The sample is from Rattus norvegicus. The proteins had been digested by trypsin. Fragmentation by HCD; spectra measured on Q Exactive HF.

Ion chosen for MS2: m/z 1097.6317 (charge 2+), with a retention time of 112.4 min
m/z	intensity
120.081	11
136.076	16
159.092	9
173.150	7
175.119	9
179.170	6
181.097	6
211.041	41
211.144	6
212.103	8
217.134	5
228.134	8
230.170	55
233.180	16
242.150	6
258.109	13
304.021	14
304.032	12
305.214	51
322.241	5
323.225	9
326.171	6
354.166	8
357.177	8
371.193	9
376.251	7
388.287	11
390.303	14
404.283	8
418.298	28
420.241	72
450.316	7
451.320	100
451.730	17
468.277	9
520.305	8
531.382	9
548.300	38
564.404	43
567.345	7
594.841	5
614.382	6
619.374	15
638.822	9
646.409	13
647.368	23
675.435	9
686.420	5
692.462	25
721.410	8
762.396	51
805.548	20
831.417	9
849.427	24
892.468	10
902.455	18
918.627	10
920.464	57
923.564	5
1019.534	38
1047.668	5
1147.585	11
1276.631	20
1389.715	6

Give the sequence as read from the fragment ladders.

Given a precursor m/z of 1097.6317 and a charge of 2+, the neutral mass equals 2193.249 Da.

The y series goes from the C-terminus, and its starting value is water plus a proton (19.018):
y1 451.320: +432.302 = K(+304.21)
y2 564.404: +113.084 = L/I
y3 692.462: +128.058 = Q
y4 805.548: +113.086 = L/I
y5 918.627: +113.079 = L/I
y6 1047.668: +129.041 = E
From the final y ion to the full peptide (MH+): 1146.59 = an unresolved gap

The b ions, taken from the N-terminus, build up from a proton (1.007):
b1 420.241: +419.234 = D with the terminal +304.21
b2 548.300: +128.059 = Q
b3 647.368: +99.068 = V
b4 762.396: +115.028 = D
b5 849.427: +87.031 = S
b6 920.464: +71.037 = A
b7 1019.534: +99.070 = V
b8 1147.585: +128.051 = Q
b9 1276.631: +129.046 = E
b10 1389.715: +113.084 = L/I

Match: [TMTpro]-DQVDSAVQELLQLK[TMTpro], calculated mass 2193.250 Da. Note that the steps do not separate L from I.

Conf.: 0.99
Fragment ions:
228.134	int(QV)
242.150	int(LQ)
258.109	int(QE)
305.214	intact tag
357.177	int(VQE)
371.193	int(QEL)
420.241	b1
451.320	y1
520.305	a2
548.300	b2
564.404	y2
619.374	a3
647.368	b3
675.435	y3-NH3
692.462	y3
762.396	b4
805.548	y4
831.417	b5-H2O
849.427	b5
892.468	a6
902.455	b6-H2O
918.627	y5
920.464	b6
1019.534	b7
1047.668	y6
1147.585	b8
1276.631	b9
1389.715	b10